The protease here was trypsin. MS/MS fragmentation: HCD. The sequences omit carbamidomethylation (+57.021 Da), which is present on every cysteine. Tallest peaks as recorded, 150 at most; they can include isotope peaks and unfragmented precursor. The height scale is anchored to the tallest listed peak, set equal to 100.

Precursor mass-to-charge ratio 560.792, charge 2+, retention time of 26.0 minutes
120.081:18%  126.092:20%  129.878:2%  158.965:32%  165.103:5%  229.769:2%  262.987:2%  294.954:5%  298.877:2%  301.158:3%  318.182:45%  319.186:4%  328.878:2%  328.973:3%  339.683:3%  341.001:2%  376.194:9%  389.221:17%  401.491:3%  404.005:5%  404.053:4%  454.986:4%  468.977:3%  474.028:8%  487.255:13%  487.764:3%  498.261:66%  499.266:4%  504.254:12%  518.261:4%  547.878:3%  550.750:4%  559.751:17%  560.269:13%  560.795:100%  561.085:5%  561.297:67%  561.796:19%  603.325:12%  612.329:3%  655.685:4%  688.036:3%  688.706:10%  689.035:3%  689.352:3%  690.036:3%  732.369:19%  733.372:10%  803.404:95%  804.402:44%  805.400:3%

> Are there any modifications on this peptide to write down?
Yes, record acetylation on the N-terminus.

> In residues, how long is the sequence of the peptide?
Residue count: 9.

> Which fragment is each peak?
376.194 -> y3 +SNR, 504.254 -> y4 +Q, 603.325 -> y5 +V, 732.369 -> y6 +E, 803.404 -> y7 +A, 318.182 -> b2 +[Acetyl]-FK, 389.221 -> b3 +A, 518.261 -> b4 +E, 301.158 -> b2-NH3, 560.795 -> prec++, 120.081 -> immonium F, 319.186 -> b2 isotope, 561.297 -> prec++ isotope, 561.796 -> prec++ 2nd isotope, 733.372 -> y6 isotope, 804.402 -> y7 isotope, 805.400 -> y7 2nd isotope

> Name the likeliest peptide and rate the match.
1. [Acetyl]-FKAEVQSNR (secure)

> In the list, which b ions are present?
b2, b3 and b4.

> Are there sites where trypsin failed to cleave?
1 in total, after K2.

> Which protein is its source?
Signal transducer and activator of transcription 5A (STAT5A, P42229), residues 515 to 523; it is shared, with other genes numbering 1.